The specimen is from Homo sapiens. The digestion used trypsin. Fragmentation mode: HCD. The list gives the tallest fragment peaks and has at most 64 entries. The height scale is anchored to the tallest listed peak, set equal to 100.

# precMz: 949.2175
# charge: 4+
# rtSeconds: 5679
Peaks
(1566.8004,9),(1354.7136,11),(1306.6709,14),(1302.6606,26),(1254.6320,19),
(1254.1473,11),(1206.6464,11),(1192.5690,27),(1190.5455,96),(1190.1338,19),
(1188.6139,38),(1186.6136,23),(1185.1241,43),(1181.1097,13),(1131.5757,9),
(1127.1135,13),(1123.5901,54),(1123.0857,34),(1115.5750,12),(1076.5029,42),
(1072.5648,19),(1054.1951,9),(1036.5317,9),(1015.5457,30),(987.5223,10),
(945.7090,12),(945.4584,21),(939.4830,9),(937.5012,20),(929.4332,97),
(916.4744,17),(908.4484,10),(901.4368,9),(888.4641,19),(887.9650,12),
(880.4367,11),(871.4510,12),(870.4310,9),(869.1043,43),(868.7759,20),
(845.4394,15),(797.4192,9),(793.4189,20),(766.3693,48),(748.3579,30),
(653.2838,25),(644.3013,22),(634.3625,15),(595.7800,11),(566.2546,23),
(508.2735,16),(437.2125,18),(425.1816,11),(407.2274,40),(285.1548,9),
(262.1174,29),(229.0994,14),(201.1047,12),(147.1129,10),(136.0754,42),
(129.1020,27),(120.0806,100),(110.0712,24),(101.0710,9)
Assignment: [Acetyl]-ASVHESLYFNPMMTNGVVHANVFGIKDWVTPYK
Conf.: 0.99
Modified residues: acetylation on the N-terminus; Elemental formula: C175H257N43O48S2; Theoretical neutral mass: 3792.8433 Da; Taxon: Homo sapiens
Annotated peaks:
Imm-F 120.0806
b8 929.4332
b10 1190.5455
y20^2+i 1123.5901
b7 766.3693
y23^3+i 869.1043
b9 1076.5029
Imm-Y 136.0754
y3 407.2274
y21^2 1188.6139
y20^2 1123.0857
y18^2 1015.5457
b7-H2O 748.3579
FN internal 262.1174
y1-H2O 129.1020
y23^2 1302.6606
b6 653.2838
Imm-H 110.0712
b5 566.2546
b11^2 644.3013
y16^2 937.5012
y23^3 868.7759
y6 793.4189
y15^2+i 888.4641
y19^2 1072.5648
b4 437.2125
y4 508.2735
PM internal 229.0994
PM-CO internal 201.1047
y15^2 887.9650
YFN internal 425.1816
b10^2 595.7800
y10 1206.6464
y7 908.4484
y1 147.1129
a8 901.4368
ANV internal 285.1548
y8 1036.5317